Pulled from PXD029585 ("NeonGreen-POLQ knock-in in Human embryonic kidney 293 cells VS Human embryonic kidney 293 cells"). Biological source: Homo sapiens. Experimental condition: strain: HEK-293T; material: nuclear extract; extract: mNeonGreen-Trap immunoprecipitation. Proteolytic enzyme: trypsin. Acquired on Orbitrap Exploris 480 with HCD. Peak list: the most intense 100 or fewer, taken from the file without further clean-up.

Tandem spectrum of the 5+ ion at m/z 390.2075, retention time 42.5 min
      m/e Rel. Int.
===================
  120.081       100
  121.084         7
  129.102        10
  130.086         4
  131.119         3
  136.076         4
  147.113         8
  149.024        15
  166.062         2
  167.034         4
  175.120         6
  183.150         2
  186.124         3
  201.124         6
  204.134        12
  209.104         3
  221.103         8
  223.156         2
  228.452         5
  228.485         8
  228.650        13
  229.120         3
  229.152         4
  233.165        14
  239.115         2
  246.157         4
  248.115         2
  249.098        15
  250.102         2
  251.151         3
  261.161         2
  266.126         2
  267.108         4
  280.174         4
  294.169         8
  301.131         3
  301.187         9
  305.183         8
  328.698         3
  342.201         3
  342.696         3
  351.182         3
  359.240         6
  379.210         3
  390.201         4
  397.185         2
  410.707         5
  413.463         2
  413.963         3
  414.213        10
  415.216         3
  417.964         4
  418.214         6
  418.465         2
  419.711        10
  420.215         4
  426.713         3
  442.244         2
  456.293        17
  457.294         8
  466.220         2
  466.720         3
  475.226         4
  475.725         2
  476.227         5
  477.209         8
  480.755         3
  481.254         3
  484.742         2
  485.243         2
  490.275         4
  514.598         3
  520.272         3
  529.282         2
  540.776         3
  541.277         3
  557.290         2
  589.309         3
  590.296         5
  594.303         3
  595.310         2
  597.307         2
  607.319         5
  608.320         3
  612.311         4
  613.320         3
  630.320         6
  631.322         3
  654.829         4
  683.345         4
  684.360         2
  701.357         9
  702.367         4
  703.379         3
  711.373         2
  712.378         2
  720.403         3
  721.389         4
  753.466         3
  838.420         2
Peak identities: y(1) 147.113, y(2) 204.134, y(3) 305.183, y(4) 442.244, y(6) 630.320, y(7) 701.357, y(7)++ 351.182, y(8) 838.420, y(8)++ 419.711, y(10)++ 540.776, y(11)++ 597.307, y(12)++ 654.829, y(13)++ 711.373, y(14)+++ 520.272, b(2) 261.161, y(1)-H2O 129.102, y(1)-NH3 130.086, y(2)-H2O 186.124, y(6)-H2O 612.311, y(7)-H2O 683.345, y(8)-H2O++ 410.707, y(9)-H2O++ 475.226, a(2) 233.165, int(LD-CO) 201.124, int(HA) 209.104, int(TH-H2O) 221.103, int(HL-CO) 223.156, int(LD) 229.120, int(TH) 239.115, int(EH-H2O) 249.098, int(HL) 251.151, int(QH) 266.126, int(EH) 267.108, int(LDL) 342.201, int(IQH) 379.210, int(HAST) 397.185, imm. F 120.081, imm. F isotope 121.084, int(EH-H2O) isotope 250.102, y(8)++ isotope 420.215, y(9)-H2O++ isotope 475.725, y(10)++ isotope 541.277, y(6)-H2O isotope 613.320, y(6) isotope 631.322, y(7) isotope 702.367
Proposed peptide: FIQHLDLIEHASTHTGK
Reliability: 99%
Elemental formula: C87H135N25O26
Calculated monoisotopic mass: 1946.0010 Da
Precursor error: +0.1 ppm
Protein: Zinc finger and SCAN domain-containing protein 26 (ZSCAN26, Q16670)
Location: 240-256
Protein's organism: Homo sapiens
Observed mass: 1946.001 Da